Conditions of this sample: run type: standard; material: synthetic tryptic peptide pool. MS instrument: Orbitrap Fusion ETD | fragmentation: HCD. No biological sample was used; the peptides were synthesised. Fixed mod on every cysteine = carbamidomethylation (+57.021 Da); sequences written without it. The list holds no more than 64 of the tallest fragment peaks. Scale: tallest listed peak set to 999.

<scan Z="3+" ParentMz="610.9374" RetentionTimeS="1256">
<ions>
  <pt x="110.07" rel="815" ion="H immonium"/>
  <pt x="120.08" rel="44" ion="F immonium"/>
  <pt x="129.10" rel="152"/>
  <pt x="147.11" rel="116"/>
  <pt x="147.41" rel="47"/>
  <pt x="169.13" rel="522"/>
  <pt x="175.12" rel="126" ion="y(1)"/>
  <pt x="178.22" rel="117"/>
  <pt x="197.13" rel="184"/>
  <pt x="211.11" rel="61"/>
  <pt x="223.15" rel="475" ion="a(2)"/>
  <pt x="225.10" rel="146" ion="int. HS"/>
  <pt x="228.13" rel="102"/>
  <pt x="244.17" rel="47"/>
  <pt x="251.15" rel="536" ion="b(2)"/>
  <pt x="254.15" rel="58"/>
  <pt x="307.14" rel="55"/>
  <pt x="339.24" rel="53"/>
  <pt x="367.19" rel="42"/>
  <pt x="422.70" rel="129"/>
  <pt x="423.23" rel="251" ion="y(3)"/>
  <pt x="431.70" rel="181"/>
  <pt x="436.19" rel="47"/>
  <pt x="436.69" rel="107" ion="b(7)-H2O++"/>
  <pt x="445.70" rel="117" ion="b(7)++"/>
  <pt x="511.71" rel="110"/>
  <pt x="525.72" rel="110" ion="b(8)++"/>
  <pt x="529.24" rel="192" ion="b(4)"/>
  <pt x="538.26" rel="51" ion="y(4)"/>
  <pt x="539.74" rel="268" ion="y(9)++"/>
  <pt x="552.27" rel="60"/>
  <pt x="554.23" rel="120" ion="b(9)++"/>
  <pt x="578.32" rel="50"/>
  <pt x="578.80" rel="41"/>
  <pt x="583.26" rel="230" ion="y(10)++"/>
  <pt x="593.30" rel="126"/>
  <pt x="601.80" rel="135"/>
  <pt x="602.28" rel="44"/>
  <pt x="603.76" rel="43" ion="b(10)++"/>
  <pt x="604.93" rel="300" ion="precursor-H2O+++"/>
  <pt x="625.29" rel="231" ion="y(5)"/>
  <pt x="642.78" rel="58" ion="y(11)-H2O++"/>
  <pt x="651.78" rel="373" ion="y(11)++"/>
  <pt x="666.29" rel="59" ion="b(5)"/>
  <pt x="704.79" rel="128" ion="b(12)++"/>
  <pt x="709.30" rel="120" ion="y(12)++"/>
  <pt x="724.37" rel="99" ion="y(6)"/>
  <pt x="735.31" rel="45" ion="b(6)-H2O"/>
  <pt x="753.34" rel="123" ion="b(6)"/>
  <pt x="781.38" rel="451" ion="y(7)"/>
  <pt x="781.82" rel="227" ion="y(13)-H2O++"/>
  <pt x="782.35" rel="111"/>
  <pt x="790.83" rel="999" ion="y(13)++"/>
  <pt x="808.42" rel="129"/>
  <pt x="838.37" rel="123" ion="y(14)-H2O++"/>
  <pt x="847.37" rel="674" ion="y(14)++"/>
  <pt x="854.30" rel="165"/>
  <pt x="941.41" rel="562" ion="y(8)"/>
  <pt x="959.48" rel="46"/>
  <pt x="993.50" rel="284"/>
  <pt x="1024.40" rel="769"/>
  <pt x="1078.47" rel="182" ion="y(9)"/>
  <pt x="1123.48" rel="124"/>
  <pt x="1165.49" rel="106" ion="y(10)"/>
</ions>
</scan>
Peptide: HLYDHSHCGVSDFTR, probability 99%
Modifications: only the fixed ones | Molecular formula: C78H111N25O25S | Theoretical neutral mass: 1829.7904 Da | Bonds covered: 13 of 14 | Measured neutral mass: 1829.790 Da